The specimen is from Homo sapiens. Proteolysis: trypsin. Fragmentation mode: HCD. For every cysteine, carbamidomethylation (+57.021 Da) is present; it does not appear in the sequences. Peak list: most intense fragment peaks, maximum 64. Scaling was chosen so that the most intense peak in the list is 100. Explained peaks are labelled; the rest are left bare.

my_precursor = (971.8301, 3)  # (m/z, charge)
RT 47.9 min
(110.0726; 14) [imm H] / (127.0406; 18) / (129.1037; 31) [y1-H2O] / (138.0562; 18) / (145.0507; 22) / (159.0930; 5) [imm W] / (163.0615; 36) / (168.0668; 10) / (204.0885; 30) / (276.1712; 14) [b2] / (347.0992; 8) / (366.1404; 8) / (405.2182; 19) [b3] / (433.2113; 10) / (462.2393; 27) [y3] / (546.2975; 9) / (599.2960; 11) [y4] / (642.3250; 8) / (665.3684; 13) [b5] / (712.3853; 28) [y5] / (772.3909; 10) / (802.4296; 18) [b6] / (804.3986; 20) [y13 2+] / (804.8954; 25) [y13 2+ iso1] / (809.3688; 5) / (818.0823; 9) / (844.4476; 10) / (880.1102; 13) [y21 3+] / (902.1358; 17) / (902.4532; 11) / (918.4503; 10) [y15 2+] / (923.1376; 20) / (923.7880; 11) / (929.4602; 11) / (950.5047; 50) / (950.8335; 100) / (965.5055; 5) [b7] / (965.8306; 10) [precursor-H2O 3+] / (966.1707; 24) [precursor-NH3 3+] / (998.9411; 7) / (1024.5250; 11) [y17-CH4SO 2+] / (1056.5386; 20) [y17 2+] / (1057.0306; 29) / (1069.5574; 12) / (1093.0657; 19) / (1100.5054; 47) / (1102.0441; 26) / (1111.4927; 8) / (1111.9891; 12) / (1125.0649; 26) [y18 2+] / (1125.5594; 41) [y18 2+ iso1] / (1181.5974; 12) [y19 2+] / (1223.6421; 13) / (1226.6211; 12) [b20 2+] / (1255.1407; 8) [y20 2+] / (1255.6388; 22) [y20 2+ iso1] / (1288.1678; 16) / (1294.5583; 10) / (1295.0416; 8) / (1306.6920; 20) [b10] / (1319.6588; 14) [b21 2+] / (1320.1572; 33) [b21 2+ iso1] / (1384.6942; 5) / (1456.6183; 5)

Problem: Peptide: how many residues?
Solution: Its length is 23 residues.

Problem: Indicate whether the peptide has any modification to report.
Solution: Yes, modified as follows: oxidation on M17.

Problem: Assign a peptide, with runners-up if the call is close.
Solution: {"FKEFIHYLLDSHRPVGM[+15.9949]DIHWEK": "99%"}